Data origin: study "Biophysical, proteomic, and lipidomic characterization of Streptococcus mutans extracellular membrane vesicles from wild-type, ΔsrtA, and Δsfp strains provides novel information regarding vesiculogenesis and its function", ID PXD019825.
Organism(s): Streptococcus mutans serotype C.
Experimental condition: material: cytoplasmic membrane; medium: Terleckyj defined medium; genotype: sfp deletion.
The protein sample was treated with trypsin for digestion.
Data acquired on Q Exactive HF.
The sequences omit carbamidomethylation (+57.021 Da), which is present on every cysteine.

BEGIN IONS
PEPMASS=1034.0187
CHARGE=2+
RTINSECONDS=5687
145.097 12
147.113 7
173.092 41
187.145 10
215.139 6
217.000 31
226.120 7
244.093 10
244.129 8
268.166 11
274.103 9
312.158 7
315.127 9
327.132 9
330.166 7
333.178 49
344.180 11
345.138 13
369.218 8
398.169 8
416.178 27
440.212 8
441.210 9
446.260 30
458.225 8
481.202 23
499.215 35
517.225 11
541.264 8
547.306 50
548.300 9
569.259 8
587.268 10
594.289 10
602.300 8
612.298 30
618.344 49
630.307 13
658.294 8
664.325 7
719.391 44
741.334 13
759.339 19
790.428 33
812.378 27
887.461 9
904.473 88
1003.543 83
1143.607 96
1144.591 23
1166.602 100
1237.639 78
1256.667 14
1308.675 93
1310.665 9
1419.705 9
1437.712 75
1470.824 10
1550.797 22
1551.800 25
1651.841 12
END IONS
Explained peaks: 147.113 = y1, 333.178 = y3, 446.260 = y4, 547.306 = y5, 618.344 = y6, 719.391 = y7, 790.428 = y8, 904.473 = y9, 1003.543 = y10, 1166.602 = y11, 1237.639 = y12, 1308.675 = y13, 1437.712 = y14, 1550.797 = y15, 1651.841 = y16, 173.092 = b2, 244.129 = b3, 416.178 = b5, 517.225 = b6, 630.307 = b7, 1419.705 = y14-H2O, 226.120 = b3-H2O, 398.169 = b5-H2O, 499.215 = b6-H2O, 612.298 = b7-H2O, 741.334 = b8-H2O, 812.378 = b9-H2O, 145.097 = a2, 187.145 = internal TL-CO, 215.139 = internal TL, 244.093 = internal AGD, 274.103 = internal GDT, 315.127 = internal AAGD, 330.166 = internal DTL, 344.180 = internal TLE, 345.138 = internal AGDT, 1551.800 = y15 M+1
Peptide: TAAGDTLEAAYVNATATIGEK
Confidence: confident
Modifications: none; Formula: C88H143N23O34; Backbone bonds with an ion: 17 of 20; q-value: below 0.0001